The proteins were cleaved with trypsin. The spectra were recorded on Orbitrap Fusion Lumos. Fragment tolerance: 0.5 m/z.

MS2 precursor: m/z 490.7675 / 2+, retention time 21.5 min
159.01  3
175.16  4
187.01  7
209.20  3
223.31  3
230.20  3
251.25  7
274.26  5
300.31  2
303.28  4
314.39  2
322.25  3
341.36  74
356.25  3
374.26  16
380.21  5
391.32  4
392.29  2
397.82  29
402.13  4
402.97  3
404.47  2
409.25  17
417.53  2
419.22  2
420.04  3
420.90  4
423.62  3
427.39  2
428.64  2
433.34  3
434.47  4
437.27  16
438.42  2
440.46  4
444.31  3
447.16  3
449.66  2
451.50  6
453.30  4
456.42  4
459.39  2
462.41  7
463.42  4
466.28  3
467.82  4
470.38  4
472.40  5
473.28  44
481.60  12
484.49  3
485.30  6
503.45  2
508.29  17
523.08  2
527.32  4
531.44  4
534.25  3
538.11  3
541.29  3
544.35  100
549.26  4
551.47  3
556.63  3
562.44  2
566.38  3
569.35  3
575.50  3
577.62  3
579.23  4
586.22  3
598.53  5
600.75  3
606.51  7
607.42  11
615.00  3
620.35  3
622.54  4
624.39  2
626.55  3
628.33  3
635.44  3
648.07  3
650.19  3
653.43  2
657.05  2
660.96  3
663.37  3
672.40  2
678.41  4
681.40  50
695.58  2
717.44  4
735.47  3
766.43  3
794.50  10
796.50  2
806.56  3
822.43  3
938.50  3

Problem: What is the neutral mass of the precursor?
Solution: 979.520 Da, the result of (m/z minus 1.00728) times 2.

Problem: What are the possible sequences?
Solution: GELHAVAGAR, 99%

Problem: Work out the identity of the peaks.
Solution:
| m/z | ion |
|---|---|
| 544.35 | y6 |
| 341.36 | y7²⁺ |
| 681.40 | y7 |
| 473.28 | y5 |
| 397.82 | y8²⁺ |
| 409.25 | a4 |
| 508.29 | b5 |
| 437.27 | b4 |
| 374.26 | y4 |
| 481.60 | precursor-H2O²⁺ |
| 607.42 | b6 |
| 794.50 | y8 |
| 187.01 | b2 |
| 678.41 | b7 |
| 717.44 | b8-H2O |
| 175.16 | y1 |
| 303.28 | y3 |
| 527.32 | y6-NH3 |
| 356.25 | y4-H2O |
| 735.47 | b8 |
| 438.42 | b4 M+1 |
| 419.22 | b4-H2O |

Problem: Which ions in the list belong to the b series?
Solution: b2, b4, b5, b6, b7 and b8.